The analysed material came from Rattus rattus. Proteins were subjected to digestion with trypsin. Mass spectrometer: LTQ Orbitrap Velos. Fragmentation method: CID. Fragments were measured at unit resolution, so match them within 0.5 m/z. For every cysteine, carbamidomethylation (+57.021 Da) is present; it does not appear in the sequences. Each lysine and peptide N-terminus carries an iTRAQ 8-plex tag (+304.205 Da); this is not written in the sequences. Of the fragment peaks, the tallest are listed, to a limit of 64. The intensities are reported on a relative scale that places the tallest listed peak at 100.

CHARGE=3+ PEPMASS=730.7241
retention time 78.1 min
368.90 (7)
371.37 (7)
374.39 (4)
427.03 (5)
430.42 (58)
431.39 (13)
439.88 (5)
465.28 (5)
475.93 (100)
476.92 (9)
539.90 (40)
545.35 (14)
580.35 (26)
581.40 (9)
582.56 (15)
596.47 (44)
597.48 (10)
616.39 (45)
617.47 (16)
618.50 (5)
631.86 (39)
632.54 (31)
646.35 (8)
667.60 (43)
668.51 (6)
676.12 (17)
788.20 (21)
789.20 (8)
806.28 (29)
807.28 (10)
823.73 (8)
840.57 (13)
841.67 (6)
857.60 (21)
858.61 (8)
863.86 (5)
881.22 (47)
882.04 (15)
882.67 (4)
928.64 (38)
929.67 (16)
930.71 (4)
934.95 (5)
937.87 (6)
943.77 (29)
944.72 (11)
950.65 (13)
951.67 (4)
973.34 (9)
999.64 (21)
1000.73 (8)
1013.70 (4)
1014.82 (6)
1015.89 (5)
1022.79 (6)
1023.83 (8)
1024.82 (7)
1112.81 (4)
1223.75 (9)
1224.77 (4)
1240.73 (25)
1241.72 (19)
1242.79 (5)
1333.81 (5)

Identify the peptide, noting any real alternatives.
CDRVDQLAAQLADLAAR
Assignment confidence: almost certain

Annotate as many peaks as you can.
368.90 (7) [b3++]
371.37 (7) [n/a]
374.39 (4) [n/a]
427.03 (5) [n/a]
430.42 (58) [y4]
431.39 (13) [y4 isotope]
439.88 (5) [n/a]
465.28 (5) [b1]
475.93 (100) [b5++]
476.92 (9) [n/a]
539.90 (40) [b6++]
545.35 (14) [y5]
580.35 (26) [b2]
581.40 (9) [b2 isotope]
582.56 (15) [n/a]
596.47 (44) [b7++]
597.48 (10) [n/a]
616.39 (45) [y6]
617.47 (16) [y6 isotope]
618.50 (5) [n/a]
631.86 (39) [b8++]
632.54 (31) [n/a]
646.35 (8) [n/a]
667.60 (43) [b9++]
668.51 (6) [n/a]
676.12 (17) [n/a]
788.20 (21) [b11++]
789.20 (8) [n/a]
806.28 (29) [y15++]
807.28 (10) [n/a]
823.73 (8) [b12++]
840.57 (13) [y8-NH3]
841.67 (6) [y8-NH3 isotope]
857.60 (21) [y8]
858.61 (8) [y8 isotope]
863.86 (5) [n/a]
881.22 (47) [b13++]
882.04 (15) [n/a]
882.67 (4) [n/a]
928.64 (38) [y9]
929.67 (16) [y9 isotope]
930.71 (4) [n/a]
934.95 (5) [n/a]
937.87 (6) [n/a]
943.77 (29) [n/a]
944.72 (11) [n/a]
950.65 (13) [b5]
951.67 (4) [b5 isotope]
973.34 (9) [b15++]
999.64 (21) [y10]
1000.73 (8) [y10 isotope]
1013.70 (4) [n/a]
1014.82 (6) [n/a]
1015.89 (5) [n/a]
1022.79 (6) [n/a]
1023.83 (8) [n/a]
1024.82 (7) [n/a]
1112.81 (4) [y11]
1223.75 (9) [y12-NH3]
1224.77 (4) [y12-NH3 isotope]
1240.73 (25) [y12]
1241.72 (19) [y12 isotope]
1242.79 (5) [n/a]
1333.81 (5) [b9]

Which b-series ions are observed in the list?
b1, b2, b3, b5, b6, b7, b8, b9, b11, b12, b13 and b15.